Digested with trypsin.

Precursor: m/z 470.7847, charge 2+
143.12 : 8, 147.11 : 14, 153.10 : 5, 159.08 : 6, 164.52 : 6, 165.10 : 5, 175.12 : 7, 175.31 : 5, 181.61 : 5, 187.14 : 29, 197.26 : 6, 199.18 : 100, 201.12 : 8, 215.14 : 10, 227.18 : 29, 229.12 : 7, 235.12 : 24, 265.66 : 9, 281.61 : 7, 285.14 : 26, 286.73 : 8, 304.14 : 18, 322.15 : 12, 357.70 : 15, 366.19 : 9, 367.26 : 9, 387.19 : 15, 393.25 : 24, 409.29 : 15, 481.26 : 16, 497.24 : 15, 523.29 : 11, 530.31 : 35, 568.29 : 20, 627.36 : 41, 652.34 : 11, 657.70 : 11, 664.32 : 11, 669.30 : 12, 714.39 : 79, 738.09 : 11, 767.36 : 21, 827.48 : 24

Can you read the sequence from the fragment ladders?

The precursor sits at m/z 470.7847 with charge 2+, so the neutral mass is 939.555 Da.

Reading from the C-terminal end, the y series starts at water plus a proton (19.018):
y1 147.11: +128.09 = K
y3 393.25: +246.14 = a gap that may be F + V (this step gives no order)
y4 530.31: +137.06 = H
y5 627.36: +97.05 = P
y6 714.39: +87.03 = S
y7 827.48: +113.09 = L/I
What remains between the final y ion and the whole peptide (MH+)? 113.08 = L/I

That gives LLSPH(246.14 Da)K; these steps do not settle the rest. L = Leu or Ile.

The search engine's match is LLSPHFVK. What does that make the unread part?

- FV: calculated 246.137, observed 246.14
Whole peptide: calculated 939.554 Da, measured 939.555.

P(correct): 99%
Labelled peaks:
147.11 → y1
393.25 → y3
530.31 → y4
265.66 → y4++
627.36 → y5
714.39 → y6
357.70 → y6++
827.48 → y7
227.18 → b2
199.18 → a2
201.12 → int. LS
235.12 → int. PH
285.14 → int. HF
304.14 → int. SPH-H2O
322.15 → int. SPH
481.26 → int. PHFV